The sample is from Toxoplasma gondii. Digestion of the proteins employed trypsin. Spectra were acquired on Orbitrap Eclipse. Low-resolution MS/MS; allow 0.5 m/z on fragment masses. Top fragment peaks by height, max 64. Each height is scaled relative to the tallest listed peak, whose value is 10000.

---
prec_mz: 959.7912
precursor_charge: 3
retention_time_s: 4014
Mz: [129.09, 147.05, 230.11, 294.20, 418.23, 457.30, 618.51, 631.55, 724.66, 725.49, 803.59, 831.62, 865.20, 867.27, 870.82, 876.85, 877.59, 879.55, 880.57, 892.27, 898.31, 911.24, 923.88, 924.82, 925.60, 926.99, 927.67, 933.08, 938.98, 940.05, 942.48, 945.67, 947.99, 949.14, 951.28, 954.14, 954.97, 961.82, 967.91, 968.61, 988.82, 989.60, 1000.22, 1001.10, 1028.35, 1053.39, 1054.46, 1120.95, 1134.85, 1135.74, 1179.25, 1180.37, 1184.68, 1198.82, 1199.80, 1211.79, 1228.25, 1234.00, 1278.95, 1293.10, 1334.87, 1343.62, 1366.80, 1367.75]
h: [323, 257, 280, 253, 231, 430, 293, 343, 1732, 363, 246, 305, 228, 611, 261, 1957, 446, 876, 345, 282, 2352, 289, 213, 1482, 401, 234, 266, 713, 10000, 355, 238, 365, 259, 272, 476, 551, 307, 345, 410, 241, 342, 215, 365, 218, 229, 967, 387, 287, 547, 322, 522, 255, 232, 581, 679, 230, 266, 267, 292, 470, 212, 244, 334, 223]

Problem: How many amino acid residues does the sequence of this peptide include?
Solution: 24 amino acid residues.

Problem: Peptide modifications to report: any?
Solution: Yes, report oxidation on M23.

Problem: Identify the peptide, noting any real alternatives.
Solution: ADNRPPLDLSRPDWVDQEYQSTM(+15.99)K
Confidence: 0.99

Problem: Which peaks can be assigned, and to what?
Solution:
y1 +K 147.05
y2 +M(+15.99) 294.20
y16²⁺ 1000.22
b4 457.30
b8 879.55
b13²⁺ 724.66
b16²⁺ +WVD 924.82
b18²⁺ +QE 1053.39
y1-H2O 129.09
b8 13C 880.57

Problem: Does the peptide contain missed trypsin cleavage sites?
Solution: No, none.

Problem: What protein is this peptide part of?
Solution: Endonuclease/exonuclease/phosphatase family protein (TGME49_293190, A0A125YFF2), residues 544 to 567.

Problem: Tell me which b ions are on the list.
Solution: b4, b8, b13, b16 and b18.

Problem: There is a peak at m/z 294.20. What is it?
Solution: m/z 294.20, ion y2, the last 2 residues (MK), charge 1+.